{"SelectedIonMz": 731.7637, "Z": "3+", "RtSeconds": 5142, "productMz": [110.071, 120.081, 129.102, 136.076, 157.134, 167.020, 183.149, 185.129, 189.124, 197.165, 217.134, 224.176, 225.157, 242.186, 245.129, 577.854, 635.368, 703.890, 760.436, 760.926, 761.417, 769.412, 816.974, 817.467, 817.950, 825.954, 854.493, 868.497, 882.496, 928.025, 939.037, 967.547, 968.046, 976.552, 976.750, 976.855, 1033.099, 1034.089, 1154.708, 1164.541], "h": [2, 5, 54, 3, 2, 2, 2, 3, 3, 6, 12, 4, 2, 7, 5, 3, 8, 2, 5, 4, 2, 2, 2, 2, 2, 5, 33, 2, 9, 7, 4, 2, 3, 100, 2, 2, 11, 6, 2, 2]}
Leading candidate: KLPFPIIDDRNRELAILLG, probability 90%
Modifications: none; Chemical formula: C101H169N27O27; Calculated mass: 2192.2681 Da; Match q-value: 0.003; Protein's organism: Homo sapiens; Order taken from the database: F4-D8, R10-L17, L18-G19
Ion assignments:
120.08  F immonium
157.13  internal-LA-CO
185.13  internal-LA
189.12  y2
217.13  internal-PF-CO
224.18  b2-H2O
225.16  b2-NH3
242.19  b2
245.13  internal-PF
577.85  y10^2+
635.37  y11^2+
928.03  y16^2+
967.55  y17-H2O^2+
968.05  y17-NH3^2+
976.55  y17^2+
1033.10  y18^2+
1154.71  y10

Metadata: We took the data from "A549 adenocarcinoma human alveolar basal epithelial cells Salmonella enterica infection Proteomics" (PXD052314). Species listed for the study: Escherichia coli and Homo sapiens. Recorded for this sample: strain: A549; material: cells. Prep note: protease digestion skipped. Fragmentation was carried out by HCD, with Orbitrap Exploris 480 as the instrument.